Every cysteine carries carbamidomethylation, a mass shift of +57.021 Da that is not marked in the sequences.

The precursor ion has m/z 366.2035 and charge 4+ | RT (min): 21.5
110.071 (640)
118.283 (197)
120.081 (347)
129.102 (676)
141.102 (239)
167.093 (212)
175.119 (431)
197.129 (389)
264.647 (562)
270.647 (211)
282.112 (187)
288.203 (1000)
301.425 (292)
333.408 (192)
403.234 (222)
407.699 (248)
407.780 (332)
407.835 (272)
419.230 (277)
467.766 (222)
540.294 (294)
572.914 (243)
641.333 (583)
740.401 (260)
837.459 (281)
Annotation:
y1: 175.119
y2: 288.203
y3: 403.234
y4: 540.294
y4^2+: 270.647
y5: 641.333
y6: 740.401
y7: 837.459
y7^2+: 419.230
y8^2+: 467.766
b4^2+: 264.647
PV internal: 197.129
H immonium: 110.071
Possible peptides:
* RKQDPPVTHDLR | 99%
Modified residues: none; Formula: C62H104N22O19; Explained intensity: 61%; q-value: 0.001; Precursor neutral mass: 1460.785 Da; Order not fixed by the main ion series: R1-D4

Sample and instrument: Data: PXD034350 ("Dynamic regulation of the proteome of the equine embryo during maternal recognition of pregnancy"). Sample origin: Equus caballus. The sample: material: embryo (conceptus). Enzyme: trypsin. The peptide ions were fragmented by HCD; the mass spectrometer was Q Exactive HF.